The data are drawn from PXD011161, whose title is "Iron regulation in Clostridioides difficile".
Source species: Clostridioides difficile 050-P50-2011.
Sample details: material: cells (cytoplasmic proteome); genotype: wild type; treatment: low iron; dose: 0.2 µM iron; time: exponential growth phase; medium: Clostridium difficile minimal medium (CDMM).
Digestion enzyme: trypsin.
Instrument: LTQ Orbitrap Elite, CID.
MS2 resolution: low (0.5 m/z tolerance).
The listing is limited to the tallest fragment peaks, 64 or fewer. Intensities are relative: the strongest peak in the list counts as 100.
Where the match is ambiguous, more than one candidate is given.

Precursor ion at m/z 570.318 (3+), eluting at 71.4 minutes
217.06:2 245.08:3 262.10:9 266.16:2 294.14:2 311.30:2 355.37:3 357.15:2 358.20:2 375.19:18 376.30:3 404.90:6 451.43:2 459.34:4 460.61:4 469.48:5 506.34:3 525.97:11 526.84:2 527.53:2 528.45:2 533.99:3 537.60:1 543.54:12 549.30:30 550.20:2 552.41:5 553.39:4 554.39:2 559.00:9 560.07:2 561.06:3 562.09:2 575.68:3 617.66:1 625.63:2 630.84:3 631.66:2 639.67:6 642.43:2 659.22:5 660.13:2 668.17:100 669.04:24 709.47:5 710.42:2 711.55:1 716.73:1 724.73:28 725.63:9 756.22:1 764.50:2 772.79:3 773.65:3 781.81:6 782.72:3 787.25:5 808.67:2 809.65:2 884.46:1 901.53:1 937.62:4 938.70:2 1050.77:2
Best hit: M(ox)NIGQVLEVHLGLAAK
Est. probability: 0.99
Modified residues: oxidation on M1 | Formula: C75H129N21O22S | Calculated monoisotopic mass: 1707.9342 Da | Bonds covered: 7 of 15 | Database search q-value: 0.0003 | Protein match: DNA-directed RNA polymerase subunit beta (rpoB, Q18CF1) | Species: Clostridioides difficile | Measured neutral mass: 1707.932 Da
Matched peaks:
217.06 2 n/a
245.08 3 b2-NH3
262.10 9 b2
266.16 2 n/a
294.14 2 n/a
311.30 2 n/a
355.37 3 y7++
357.15 2 b3-H2O
358.20 2 n/a
375.19 18 b3
376.30 3 b3 isotope
404.90 6 y8++
451.43 2 b8++
459.34 4 y5
460.61 4 n/a
469.48 5 y9++
506.34 3 n/a
525.97 11 y10++
526.84 2 n/a
527.53 2 n/a
528.45 2 n/a
533.99 3 n/a
537.60 1 n/a
543.54 12 n/a
549.30 30 n/a
550.20 2 n/a
552.41 5 n/a
553.39 4 n/a
554.39 2 n/a
559.00 9 n/a
560.07 2 n/a
561.06 3 n/a
562.09 2 n/a
575.68 3 n/a
617.66 1 n/a
625.63 2 n/a
630.84 3 n/a
631.66 2 n/a
639.67 6 n/a
642.43 2 n/a
659.22 5 n/a
660.13 2 n/a
668.17 100 y13++
669.04 24 n/a
709.47 5 y7
710.42 2 y7 isotope
711.55 1 n/a
716.73 1 n/a
724.73 28 y14++
725.63 9 n/a
756.22 1 n/a
764.50 2 n/a
772.79 3 n/a
773.65 3 n/a
781.81 6 n/a
782.72 3 n/a
787.25 5 n/a
808.67 2 y8
809.65 2 n/a
884.46 1 n/a
901.53 1 n/a
937.62 4 y9
938.70 2 y9 isotope
1050.77 2 n/a